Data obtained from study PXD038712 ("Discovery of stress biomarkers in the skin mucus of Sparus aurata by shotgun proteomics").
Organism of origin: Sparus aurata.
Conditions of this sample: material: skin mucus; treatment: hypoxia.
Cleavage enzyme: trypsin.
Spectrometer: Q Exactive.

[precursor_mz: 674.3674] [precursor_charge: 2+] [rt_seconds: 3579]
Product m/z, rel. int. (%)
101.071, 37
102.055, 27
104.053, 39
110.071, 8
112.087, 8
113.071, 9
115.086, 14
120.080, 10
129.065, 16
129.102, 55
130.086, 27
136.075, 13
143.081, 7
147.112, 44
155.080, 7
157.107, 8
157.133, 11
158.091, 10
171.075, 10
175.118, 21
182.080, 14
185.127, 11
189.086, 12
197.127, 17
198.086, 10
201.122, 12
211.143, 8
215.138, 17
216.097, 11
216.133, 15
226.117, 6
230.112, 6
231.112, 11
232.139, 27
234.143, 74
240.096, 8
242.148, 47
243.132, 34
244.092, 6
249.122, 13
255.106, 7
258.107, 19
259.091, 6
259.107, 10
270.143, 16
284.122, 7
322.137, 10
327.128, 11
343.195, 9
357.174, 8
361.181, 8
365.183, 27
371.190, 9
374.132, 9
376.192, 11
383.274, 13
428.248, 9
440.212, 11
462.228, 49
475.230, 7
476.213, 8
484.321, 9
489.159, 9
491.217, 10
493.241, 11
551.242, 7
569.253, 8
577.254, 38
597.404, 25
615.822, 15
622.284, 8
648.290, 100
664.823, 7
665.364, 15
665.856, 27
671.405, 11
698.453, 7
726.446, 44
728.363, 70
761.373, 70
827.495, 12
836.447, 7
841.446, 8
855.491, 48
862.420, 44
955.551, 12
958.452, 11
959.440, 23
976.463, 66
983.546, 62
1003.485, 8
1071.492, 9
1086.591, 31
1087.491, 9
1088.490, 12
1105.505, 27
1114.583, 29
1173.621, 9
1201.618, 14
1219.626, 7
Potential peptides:
  RIITLEEQMSK (0.99)
Mods: none
Formula: C57H102N16O19S
Calculated monoisotopic mass: 1346.7228 Da
Error: -1.9 ppm
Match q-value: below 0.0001
Measured neutral mass: 1346.720 Da
Peak annotations:
101.07  imm Q
102.06  imm E
104.05  imm M
112.09  imm R-NH3
129.10  y1-H2O
130.09  y1-NH3
147.11  y1
216.13  y2-H2O
234.14  y2
365.18  y3
383.27  b3
428.25  b7²⁺
475.23  y4-H2O
476.21  y4-NH3
484.32  b4
493.24  y4
597.40  b5
622.28  y5
665.36  prec-H2O²⁺
665.86  prec-NH3²⁺
698.45  a6
726.45  b6
827.50  a7
855.49  b7
955.55  a8
983.55  b8
1086.59  a9
1114.58  b9
1173.62  y10-H2O
1201.62  b10
Probably co-isolated: GALENTLADTEGR (2+), giving b2 129.07, y1 175.12, y2 232.14, b3 242.15, y3 361.18, b4 371.19, y4 462.23, y5 577.25, y6 648.29, y7 761.37, y8 862.42, y9 976.46, y10 1105.51